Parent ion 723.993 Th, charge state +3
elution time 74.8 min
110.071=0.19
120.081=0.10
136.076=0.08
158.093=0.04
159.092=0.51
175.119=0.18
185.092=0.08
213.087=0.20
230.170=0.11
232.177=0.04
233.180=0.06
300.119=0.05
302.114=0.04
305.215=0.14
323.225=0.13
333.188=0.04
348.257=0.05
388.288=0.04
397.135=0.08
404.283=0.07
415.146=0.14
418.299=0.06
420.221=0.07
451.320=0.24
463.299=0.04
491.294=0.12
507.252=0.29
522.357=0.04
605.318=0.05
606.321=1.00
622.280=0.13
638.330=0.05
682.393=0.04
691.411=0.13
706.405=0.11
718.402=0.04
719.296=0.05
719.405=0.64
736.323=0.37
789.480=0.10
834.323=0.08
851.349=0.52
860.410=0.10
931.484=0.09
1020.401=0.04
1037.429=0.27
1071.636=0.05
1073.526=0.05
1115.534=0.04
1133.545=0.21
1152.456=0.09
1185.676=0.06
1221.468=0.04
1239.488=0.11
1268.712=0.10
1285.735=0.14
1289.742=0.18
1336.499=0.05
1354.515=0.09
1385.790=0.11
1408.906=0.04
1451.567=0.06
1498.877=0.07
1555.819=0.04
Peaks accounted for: y1 +R 175.119, y3 +SA 333.188, y4 +S 420.221, y5 +S 507.252, y6 +D 622.280, y7 +N 736.323, y8 +D 851.349, y9 +W 1037.429, y10 +D 1152.456, y11 +S 1239.488, y12 +D 1354.515, y13 +P 1451.567, b1 +[+304.2071]-W 491.294, b2 +D 606.321, b3 +L 719.405, b5 +PD 931.484, b7 +SD 1133.545, y1-NH3 158.093, y7-NH3 719.296, y8-NH3 834.323, y9-NH3 1020.401, y11-H2O 1221.468, y12-H2O 1336.499, b7-H2O 1115.534, a1 463.299, a3 691.411, int. PD-CO 185.092, int. PD 213.087, int. PDS 300.119, int. DW 302.114, int. PDSD 415.146, immonium W 159.092, whole tag 305.215
Top hit: [+304.2071]-WDLPDSDWDNDSSSAR
How sure: 99%
PTMs: a TMTpro tag on the N-terminus | Formula: C86[13C]7H133N23[15N]2O35 | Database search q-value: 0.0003 | Source protein: Spectrin beta chain, non-erythrocytic 2 (Sptbn2, Q9QWN8) | Protein positions: 26-41 | Protein's organism: Rattus norvegicus | Measured neutral mass: 2168.957 Da | Order taken from the database: S14-A15

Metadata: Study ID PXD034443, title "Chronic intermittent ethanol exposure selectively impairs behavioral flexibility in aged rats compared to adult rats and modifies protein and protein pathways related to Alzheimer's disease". Species: Rattus norvegicus. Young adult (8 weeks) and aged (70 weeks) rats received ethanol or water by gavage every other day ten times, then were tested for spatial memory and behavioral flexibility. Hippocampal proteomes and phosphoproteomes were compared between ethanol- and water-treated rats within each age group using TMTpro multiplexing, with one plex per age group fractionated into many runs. Sample conditions: material: hippocampus; time: aged (70 weeks old at start); tmt mix: ethanol gavage and water gavage rats; fraction: 15. Protease for the digest: trypsin. The mass spectrometer was Q Exactive HF.